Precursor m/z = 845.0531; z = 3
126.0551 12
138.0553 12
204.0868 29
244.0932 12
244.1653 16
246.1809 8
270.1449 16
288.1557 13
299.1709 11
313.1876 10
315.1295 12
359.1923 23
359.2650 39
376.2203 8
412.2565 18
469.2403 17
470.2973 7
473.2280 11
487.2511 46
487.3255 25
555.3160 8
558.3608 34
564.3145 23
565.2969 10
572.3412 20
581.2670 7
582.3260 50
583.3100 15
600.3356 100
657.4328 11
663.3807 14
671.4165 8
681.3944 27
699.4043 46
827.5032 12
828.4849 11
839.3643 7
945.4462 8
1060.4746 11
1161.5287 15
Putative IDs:
1) DQALKDDDAETGLTDGEEKEEPK (highly likely)
Elemental formula: C103H165N27O47 | Matched intensity: 15% | Bond coverage: 6 of 22 | From protein: Synaptotagmin-1 (SYT1, P21579) | Organism: Homo sapiens | Order taken from the database: D1-Q2, L4-L13, G16-E21, P22-K23
Labelled peaks:
270.1449	b5-NH3++
244.1653	y2+
1161.5287	y10+
315.1295	b3+
244.0932	b2+
473.2280	y8++
1060.4746	y9+
945.4462	y8+
581.2670	y10++
839.3643	prec-NH3+++

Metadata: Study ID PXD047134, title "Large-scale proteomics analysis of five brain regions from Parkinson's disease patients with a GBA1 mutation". The sample material stems from Homo sapiens. Conditions of this sample: material: brain tissue; clinical group: idiopathic Parkinson's disease. Protease: trypsin. Instrument and fragmentation method: Q Exactive HF, HCD.